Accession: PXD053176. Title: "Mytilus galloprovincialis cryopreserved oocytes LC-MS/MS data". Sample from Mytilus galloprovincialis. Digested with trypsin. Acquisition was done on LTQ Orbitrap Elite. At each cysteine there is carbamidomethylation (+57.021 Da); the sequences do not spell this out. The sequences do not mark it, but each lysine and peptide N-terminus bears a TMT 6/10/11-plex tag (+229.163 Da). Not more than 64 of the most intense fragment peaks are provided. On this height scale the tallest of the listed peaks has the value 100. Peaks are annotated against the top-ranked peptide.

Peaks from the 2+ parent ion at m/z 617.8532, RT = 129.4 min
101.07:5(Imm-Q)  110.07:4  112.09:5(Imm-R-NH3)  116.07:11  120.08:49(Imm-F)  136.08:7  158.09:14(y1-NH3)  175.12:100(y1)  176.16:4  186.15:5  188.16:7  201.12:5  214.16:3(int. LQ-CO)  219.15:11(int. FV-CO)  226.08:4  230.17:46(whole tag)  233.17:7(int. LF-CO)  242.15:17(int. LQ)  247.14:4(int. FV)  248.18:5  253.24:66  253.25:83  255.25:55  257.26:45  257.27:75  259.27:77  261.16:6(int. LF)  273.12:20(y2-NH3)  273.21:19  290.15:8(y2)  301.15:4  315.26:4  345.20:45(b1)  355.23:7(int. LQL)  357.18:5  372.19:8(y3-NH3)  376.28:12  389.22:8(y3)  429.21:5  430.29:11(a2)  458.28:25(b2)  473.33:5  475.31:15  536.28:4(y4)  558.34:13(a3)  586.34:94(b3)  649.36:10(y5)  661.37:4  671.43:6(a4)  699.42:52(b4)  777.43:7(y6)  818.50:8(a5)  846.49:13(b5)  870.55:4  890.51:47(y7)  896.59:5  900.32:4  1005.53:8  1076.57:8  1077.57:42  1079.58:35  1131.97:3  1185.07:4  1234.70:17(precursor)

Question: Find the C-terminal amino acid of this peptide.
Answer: The residue is arginine (R).

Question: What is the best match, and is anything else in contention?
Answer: DLQLFVDR (confidence 99%)

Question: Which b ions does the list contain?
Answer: b1, b2, b3, b4 and b5.

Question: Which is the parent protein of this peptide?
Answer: FACT complex subunit (MGAL_10B088394, A0A8B6CNF8), residues 522 to 529.